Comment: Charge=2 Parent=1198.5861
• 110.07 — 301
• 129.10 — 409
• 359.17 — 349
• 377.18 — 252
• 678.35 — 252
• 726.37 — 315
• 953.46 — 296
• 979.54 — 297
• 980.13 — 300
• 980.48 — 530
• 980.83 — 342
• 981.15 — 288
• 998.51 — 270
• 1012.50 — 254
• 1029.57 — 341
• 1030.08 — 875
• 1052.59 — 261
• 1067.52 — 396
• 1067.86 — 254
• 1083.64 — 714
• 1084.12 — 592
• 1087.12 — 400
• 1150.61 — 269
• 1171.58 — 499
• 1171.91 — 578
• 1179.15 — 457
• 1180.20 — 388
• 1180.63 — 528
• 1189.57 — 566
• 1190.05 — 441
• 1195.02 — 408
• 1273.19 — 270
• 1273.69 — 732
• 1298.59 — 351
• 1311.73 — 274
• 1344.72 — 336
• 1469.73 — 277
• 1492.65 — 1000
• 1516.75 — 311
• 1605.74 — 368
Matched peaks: 110.07 Imm-H, 678.35 b6, 953.46 y9, 1189.57 precursor-H2O^2+, 1190.05 precursor-NH3^2+, 1298.59 y12, 1492.65 y14, 1605.74 y15
Top candidate: SNSLLYLIGHTEDEMGGSVFAR
Conf.: 0.60

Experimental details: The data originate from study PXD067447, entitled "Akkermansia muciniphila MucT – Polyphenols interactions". The origin of the sample is Akkermansia muciniphila ATCC BAA-835. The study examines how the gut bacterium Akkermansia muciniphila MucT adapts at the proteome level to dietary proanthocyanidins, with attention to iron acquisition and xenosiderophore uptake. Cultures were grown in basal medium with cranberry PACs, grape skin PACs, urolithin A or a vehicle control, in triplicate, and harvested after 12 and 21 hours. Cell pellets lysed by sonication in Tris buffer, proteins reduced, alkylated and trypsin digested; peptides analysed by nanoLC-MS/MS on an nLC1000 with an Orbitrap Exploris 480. Protease for the digest: trypsin. Fragmentation was carried out by HCD, with Orbitrap Exploris 480 as the instrument.